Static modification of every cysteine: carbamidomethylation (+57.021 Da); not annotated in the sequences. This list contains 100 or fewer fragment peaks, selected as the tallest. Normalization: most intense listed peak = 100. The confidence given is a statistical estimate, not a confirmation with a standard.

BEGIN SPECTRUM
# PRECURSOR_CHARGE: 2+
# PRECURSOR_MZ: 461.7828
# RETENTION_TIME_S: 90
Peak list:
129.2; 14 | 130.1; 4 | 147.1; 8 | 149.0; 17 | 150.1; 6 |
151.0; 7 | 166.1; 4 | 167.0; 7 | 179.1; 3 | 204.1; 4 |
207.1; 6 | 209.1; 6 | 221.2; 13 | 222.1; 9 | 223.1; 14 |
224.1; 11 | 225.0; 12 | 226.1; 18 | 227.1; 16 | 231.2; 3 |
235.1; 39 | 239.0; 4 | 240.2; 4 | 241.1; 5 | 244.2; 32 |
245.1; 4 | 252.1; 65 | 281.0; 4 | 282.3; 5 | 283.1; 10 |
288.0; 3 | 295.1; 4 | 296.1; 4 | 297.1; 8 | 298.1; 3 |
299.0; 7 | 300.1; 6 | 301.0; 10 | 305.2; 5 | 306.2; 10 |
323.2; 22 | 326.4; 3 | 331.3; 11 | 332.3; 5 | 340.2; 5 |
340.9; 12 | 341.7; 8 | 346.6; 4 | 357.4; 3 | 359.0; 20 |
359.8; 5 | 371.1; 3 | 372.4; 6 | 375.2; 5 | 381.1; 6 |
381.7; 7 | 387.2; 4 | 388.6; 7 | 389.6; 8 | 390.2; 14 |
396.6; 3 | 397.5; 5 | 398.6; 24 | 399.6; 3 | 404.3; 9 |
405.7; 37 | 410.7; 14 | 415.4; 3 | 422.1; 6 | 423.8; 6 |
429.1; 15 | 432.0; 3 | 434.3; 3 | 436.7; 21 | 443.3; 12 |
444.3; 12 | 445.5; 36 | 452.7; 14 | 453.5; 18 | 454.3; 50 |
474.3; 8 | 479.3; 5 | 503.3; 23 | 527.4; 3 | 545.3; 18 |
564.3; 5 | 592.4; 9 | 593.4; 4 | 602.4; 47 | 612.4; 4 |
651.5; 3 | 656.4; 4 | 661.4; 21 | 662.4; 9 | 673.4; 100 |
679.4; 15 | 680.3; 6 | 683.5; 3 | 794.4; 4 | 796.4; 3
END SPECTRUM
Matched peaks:
y1 +K: 147.1
y2 +P: 244.2
y3 +S: 331.3
y4 +I: 444.3
y7 +RGH: 794.4
b4: 479.3
b5 +I: 592.4
b6 +S: 679.4
y1-H2O: 129.2
y2-H2O: 226.1
b6-H2O: 661.4
precursor-H2O²⁺: 452.7
b5 M+1: 593.4
b6 M+1: 680.3
Assignment: KRGHISPK, probability 95%
Modifications: none | Theoretical neutral mass: 921.5508 Da | Intensity explained: 15% | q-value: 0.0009 | Protein's organism: Homo sapiens | Neutral mass: 921.551 Da

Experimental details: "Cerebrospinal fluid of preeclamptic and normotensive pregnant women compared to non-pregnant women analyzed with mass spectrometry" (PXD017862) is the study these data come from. Species: Homo sapiens. Sample conditions: material: cerebrospinal fluid; clinical group: non-pregnant. Protein cleavage by trypsin. Fragmentation by HCD; spectra measured on Orbitrap Fusion Lumos. The fragment scans are low resolution (about ±0.5 m/z).